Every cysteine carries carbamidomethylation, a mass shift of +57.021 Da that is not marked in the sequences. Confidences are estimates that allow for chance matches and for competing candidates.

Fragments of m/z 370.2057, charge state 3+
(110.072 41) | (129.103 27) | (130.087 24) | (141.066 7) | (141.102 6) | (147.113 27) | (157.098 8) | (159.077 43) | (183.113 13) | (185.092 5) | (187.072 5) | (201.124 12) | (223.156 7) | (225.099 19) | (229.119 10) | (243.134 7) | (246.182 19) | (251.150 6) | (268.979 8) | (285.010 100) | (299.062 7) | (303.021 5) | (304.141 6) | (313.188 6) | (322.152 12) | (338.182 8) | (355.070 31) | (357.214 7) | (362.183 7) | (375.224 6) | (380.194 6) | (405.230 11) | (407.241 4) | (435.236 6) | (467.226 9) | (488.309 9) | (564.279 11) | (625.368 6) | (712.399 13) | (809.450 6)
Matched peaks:
110.072	imm(H)
129.103	y1-H2O
130.087	y1-NH3
147.113	y1
201.124	a2
229.119	b2
246.182	y2
304.141	int(PSH-H2O)
313.188	y5++
322.152	int(PSH)
338.182	int(SHI)
357.214	y3-H2O
362.183	int(HIE-H2O)
375.224	y3
380.194	int(HIE)
405.230	y7++
435.236	int(PSHI)
467.226	int(SHIE)
488.309	y4
564.279	int(PSHIE)
625.368	y5
712.399	y6
809.450	y7
Candidate: LDAPSHIEVK
Probability: 99%
Alternative assignments: nothing close
PTMs: none | Calculated monoisotopic mass: 1107.5924 Da | Mass error: +2.6 ppm | Bond coverage: 8 of 9 | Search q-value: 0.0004 | Species: Mus musculus

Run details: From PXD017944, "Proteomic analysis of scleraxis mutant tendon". Derived from Mus musculus. The sample: material: plantaris tendon; genotype: scleraxis mutant; treatment: mechanical overload; time: 14 days overload; extract: 4 M guanidine-HCl soluble fraction. The protease here was trypsin. The mass spectrometer used for acquisition was Q Exactive.